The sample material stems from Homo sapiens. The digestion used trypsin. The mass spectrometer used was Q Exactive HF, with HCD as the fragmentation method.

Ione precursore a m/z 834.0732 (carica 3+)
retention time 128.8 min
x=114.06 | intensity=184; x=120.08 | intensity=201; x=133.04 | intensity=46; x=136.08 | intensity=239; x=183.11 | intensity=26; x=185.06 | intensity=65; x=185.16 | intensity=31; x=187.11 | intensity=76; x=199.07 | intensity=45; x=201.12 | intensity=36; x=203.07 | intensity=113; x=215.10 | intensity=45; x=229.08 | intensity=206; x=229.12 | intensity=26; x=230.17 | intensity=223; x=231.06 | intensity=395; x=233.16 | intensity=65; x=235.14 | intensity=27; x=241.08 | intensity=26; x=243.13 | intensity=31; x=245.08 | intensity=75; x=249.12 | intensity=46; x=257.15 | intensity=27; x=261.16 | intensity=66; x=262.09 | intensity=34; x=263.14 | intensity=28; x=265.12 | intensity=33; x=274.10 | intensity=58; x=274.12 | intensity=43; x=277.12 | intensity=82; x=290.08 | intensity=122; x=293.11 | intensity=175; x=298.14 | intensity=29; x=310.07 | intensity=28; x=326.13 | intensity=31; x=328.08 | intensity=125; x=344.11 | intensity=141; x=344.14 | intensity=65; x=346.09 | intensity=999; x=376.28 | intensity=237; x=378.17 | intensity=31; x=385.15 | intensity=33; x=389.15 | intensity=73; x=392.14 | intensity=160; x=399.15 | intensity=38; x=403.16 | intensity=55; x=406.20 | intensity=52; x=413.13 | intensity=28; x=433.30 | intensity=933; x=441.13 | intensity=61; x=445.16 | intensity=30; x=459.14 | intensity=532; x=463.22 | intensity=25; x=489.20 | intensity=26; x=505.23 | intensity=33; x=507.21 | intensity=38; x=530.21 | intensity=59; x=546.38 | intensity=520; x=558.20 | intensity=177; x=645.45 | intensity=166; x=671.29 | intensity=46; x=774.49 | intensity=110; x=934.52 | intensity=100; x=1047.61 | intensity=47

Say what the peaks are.
int DDD: 346.09
y2: 433.30
b4: 459.14
y3: 546.38
int DD: 231.06
Y immonium: 136.08
y1: 376.28
cleaved tag: 230.17
b2: 229.08
F immonium: 120.08
b1: 114.06
b5: 558.20
int YE: 293.11
y4: 645.45
int FED: 392.14
b3: 344.11
int C[+57.0215]E: 290.08
int DD-CO: 203.07
y5: 774.49
y6: 934.52
int FE: 277.12
int DV-CO: 187.11
int ED: 245.08
int C[+57.0215]EV: 389.15
int LF: 261.16
int EDV: 344.14
int LF-CO: 233.16
b4-H2O: 441.13
a5: 530.21
int ELC[+57.0215]: 403.16
int YEL: 406.20
y7: 1047.61
C(cam) immonium: 133.04
int FE-CO: 249.12
b6: 671.29
int DV: 215.10
int LC[+57.0215]: 274.12
int EDVY: 507.21
int EV-CO: 201.12
int C[+57.0215]E-CO: 262.09
int LFED: 505.23
int YE-CO: 265.12
int ELC[+57.0215]-H2O: 385.15
int EDV-H2O: 326.13
int DVY: 378.17
int EL: 243.13
int DDDV: 445.16
int VY: 263.14
int VY-CO: 235.14
int EV: 229.12

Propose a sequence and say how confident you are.
- [+42.0106]-ADDDVLFEDVYELC[+57.0215]EVIGK[+229.1629] (prob. 99%)

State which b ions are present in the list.
b1, b2, b3, b4, b5 and b6.

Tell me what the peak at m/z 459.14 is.
Peak at m/z 459.14, assigned b4: the first 4 residues (ADDD), charge 1+.